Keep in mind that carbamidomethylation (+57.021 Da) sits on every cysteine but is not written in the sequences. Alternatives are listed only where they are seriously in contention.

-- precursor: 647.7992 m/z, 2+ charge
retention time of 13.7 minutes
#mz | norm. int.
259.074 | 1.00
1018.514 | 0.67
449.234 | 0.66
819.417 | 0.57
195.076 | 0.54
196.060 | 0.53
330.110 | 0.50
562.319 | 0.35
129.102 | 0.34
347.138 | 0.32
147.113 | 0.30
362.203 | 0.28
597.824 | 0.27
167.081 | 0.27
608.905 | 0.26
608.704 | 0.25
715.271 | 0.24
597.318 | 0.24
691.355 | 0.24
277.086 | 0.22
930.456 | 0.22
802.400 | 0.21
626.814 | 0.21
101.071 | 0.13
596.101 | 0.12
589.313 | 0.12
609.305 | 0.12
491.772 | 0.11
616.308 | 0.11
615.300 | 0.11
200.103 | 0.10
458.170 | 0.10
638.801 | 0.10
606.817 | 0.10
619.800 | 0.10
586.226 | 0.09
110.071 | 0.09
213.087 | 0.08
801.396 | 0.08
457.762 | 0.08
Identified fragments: 147.113 is y1, 362.203 is y3, 449.234 is y4, 562.319 is y5, 691.355 is y6, 819.417 is y7, 1018.514 is y9, 277.086 is b2, 129.102 is y1-H2O, 802.400 is y7-NH3, 930.456 is y8-NH3, 213.087 is b2-CH4SO, 259.074 is b2-H2O, 330.110 is b3-H2O, 458.170 is b4-H2O, 586.226 is b5-H2O, 715.271 is b6-H2O, 638.801 is p-H2O(2+), 200.103 is internal AQ, 347.138 is internal M[+15.9949]AQ, 101.071 is immonium Q
Call: EM[+15.9949]AQQELSSQK
Assignment confidence: 0.99
Alternative assignments: none found
Modified residues: oxidation on M2
Chemical formula: C51H87N15O22S
Calculated mass: 1293.5871 Da
Precursor mass error: -2.5 ppm
Matched intensity: 64%
Bond coverage: 7 of 10
From protein: Kinesin-like protein KIF14 (KIF14, Q15058)
Location: 963-973
Observed mass: 1293.584 Da
Stretches of unproven order: E1-M2, A3-Q4, S9-Q10

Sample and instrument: Origin (species): Homo sapiens. Recorded for this sample: method: label-free. enzyme=trypsin. The fragmentation method was HCD.